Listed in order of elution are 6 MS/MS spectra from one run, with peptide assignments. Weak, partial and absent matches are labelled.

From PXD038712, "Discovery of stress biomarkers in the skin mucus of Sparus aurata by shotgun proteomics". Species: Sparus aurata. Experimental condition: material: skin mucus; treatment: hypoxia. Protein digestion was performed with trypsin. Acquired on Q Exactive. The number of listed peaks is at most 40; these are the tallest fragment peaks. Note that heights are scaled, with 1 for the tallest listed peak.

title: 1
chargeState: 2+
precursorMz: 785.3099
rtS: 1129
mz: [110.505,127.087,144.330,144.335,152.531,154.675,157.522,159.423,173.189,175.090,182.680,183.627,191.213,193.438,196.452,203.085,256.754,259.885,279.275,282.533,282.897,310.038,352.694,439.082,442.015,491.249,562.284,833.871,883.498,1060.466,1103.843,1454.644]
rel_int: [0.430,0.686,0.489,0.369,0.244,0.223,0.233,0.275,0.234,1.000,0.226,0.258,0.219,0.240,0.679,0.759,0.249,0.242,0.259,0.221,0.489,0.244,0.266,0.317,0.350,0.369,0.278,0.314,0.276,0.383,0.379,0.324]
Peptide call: AMENGNM[Oxidation]DEASQEK (low)
Assignments: 491.249 y4 | 562.284 y5 | 203.085 b2 | 175.090 a2

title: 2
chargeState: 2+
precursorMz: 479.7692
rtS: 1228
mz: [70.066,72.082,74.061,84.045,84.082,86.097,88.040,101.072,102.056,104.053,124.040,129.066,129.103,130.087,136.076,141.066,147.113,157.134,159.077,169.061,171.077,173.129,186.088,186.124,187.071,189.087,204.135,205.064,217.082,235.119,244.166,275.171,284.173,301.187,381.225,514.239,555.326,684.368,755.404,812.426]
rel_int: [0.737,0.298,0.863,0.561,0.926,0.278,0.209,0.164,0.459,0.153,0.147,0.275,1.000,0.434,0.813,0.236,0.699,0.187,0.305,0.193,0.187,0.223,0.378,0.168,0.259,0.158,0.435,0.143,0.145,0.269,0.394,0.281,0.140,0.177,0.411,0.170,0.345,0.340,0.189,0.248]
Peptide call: AIRVDEAGK (high)
Matched intensity: 50%; Protein: Cold inducible RNA binding protein a (cirbpa, A0A671WTP3); Residues: 75-83
Assignments: 147.113 y1 | 204.135 y2 | 275.171 y3 | 555.326 b5 | 684.368 b6 | 755.404 b7 | 812.426 b8 | 129.103 y1-H2O | 130.087 y1-NH3 | 186.124 y2-H2O | 157.134 a2 | 72.082 immonium V | 84.045 immonium E-H2O | 84.082 immonium K-NH3 | 86.097 immonium L/I | 88.040 immonium D | 102.056 immonium E

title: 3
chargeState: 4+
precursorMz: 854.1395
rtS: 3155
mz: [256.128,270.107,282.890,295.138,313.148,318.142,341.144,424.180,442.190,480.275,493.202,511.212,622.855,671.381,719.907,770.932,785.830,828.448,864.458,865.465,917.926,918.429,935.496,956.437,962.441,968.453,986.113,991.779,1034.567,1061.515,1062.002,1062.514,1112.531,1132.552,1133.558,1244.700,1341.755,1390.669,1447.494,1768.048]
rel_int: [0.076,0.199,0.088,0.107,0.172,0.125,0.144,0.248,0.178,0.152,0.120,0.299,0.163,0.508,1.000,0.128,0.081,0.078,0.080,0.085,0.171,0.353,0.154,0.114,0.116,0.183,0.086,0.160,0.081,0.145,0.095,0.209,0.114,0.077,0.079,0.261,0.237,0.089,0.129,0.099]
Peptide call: [Gln->pyro-Glu]-QGTATSPSGGKGGDDDDDDDTPPPIVAPRPEHTK (fairly high)
Matched intensity: 58%; Protein: non-specific serine/threonine protein kinase (PAK2, A0A671VCP9); Residues: 165-198
Assignments: 864.458 y7 | 935.496 y8 | 1034.567 y9 | 1244.700 y11 | 622.855 y11++ | 1341.755 y12 | 671.381 y12++ | 719.907 y13++ | 480.275 y13+++ | 962.441 y28+++ | 270.107 b3 | 341.144 b4 | 442.190 b5 | 424.180 b5-H2O | 511.212 b6-H2O | 313.148 a4 | 865.465 y7 isotope

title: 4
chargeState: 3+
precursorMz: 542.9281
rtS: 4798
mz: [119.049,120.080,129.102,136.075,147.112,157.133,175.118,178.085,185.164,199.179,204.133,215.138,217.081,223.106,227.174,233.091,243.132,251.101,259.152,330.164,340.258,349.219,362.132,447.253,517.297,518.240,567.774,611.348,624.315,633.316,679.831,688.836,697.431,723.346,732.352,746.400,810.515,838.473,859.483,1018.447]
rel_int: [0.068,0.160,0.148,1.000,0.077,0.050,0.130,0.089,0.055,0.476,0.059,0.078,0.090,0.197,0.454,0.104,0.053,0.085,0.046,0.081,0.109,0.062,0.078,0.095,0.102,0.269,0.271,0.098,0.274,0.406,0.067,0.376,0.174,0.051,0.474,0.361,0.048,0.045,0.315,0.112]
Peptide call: YSELVGQMSDRWR (high)
Matched intensity: 54%; Protein: Desmoplakin (DSP, A0A671Y523); Residues: 864-876
Assignments: 175.118 y1 | 517.297 y3 | 259.152 y3++ | 518.240 y8++ | 567.774 y9++ | 624.315 y10++ | 688.836 y11++ | 732.352 y12++ | 251.101 b2 | 1018.447 y8-NH3 | 679.831 y11-H2O++ | 723.346 y12-H2O++ | 233.091 b2-H2O | 362.132 b3-H2O | 223.106 a2 | 215.138 internal EL-CO | 217.081 internal SE | 243.132 internal EL | 330.164 internal SEL | 136.075 immonium Y

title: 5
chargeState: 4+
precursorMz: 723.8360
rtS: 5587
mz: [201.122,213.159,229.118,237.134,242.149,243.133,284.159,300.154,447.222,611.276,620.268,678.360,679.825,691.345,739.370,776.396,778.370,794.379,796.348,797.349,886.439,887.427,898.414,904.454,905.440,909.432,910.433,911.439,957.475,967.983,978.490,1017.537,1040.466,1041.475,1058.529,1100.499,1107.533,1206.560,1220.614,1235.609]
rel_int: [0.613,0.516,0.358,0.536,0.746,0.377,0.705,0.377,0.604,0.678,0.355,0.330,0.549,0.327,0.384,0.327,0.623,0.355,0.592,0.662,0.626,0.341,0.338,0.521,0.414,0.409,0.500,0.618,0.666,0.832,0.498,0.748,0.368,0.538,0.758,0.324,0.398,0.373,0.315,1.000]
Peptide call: EAYNQVRDDNTDINWTAFKYEGSR (fairly high)
Matched intensity: 18%; Protein: Coactosin-like protein (COTL1, A0A671UQZ4); Residues: 12-35
Assignments: 611.276 y5 | 739.370 y6 | 886.439 y7 | 957.475 y8 | 1058.529 y9 | 679.825 y11++

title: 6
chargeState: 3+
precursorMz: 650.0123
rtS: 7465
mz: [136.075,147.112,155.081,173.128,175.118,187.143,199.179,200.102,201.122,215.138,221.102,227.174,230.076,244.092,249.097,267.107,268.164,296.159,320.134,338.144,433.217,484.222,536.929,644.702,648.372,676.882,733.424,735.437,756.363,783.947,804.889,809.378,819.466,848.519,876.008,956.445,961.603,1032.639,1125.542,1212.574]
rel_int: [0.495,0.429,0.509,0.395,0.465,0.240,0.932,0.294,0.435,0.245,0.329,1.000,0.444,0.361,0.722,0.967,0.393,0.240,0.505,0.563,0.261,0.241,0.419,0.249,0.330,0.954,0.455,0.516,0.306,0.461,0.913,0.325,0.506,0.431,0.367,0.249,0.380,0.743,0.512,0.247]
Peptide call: LLLPGLESPHC[Carbamidomethyl]NLESLR (fairly high)
Matched intensity: 28%
Assignments: 175.118 y1 | 1125.542 y9 | 1212.574 y10 | 756.363 y13++ | 804.889 y14++ | 536.929 y14+++ | 227.174 b2 | 199.179 a2 | 268.164 internal LPG